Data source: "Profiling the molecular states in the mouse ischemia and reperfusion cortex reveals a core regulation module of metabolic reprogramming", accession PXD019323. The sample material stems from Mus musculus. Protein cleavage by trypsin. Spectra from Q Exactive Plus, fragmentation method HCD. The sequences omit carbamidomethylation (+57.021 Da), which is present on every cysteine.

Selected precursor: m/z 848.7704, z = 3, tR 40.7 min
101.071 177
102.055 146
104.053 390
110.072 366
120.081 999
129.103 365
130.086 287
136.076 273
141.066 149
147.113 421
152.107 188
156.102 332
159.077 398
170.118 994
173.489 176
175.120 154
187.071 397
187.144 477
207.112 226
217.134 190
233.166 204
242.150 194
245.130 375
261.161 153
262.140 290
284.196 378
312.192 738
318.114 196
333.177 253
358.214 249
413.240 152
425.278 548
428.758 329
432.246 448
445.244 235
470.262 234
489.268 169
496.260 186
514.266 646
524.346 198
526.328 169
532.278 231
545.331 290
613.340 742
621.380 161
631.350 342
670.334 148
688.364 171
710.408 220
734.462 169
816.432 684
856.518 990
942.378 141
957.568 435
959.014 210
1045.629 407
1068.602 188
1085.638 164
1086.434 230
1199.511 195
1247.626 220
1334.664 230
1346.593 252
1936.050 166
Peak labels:
147.113: y1 +K
262.140: y2 +D
333.177: y3 +A
432.246: y4 +V
545.331: y5 +I
856.518: y7 +PK(hib)
428.758: y7²⁺
957.568: y8 +T
1085.638: y9 +Q
187.071: b2 +GE
318.114: b3 +M
942.378: b8
1086.434: b10 +GS
1199.511: b11 +L
1346.593: b12 +F
129.103: y1-H2O
130.086: y1-NH3
1068.602: y9-NH3
159.077: a2
284.196: int. IVA
413.240: int. TPK(hib)
425.278: int. PK(hib)I
524.346: int. PK(hib)IV
526.328: int. TPK(hib)I
710.408: int. PK(hib)IVAD
101.071: Q immonium
102.055: E immonium
104.053: M immonium
110.072: H immonium
120.081: F immonium
First choice: GEMMDLQHGSLFLQTPK(hib)IVADK
Conf.: highly likely, 90%
Other candidates: none close
Share of listed intensity explained: 49% | Bond coverage: 14 of 21 | Protein: L-lactate dehydrogenase B chain (Ldhb, P16125) | Species: Mus musculus